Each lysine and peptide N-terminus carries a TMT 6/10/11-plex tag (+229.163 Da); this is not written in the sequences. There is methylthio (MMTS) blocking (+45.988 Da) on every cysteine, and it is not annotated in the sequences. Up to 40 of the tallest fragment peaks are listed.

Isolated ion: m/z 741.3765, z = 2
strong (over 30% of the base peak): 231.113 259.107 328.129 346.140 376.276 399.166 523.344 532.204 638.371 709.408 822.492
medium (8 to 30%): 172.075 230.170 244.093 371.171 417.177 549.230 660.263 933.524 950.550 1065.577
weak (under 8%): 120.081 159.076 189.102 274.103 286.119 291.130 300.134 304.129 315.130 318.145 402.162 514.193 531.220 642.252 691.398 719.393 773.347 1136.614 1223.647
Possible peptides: {"DGPPLLENAH[+15.9949]SS": "uncertain, 40%", "something unlisted": "uncertain, 60%"}
Ion assignments:
709.408	b5
328.129	y3-H2O
346.140	y3
822.492	b6
399.166	y4-H2O
230.170	intact tag
660.263	y6
1065.577	b8
417.177	y4
933.524	b7-H2O
244.093	internal EN
514.193	y5-NH3
315.130	internal ENA
1136.614	b9
642.252	y6-H2O
531.220	y5
773.347	y7
691.398	b5-H2O

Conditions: organism=Mus musculus. Digestion of the proteins employed trypsin. For these measurements the instrument was Orbitrap Fusion Lumos.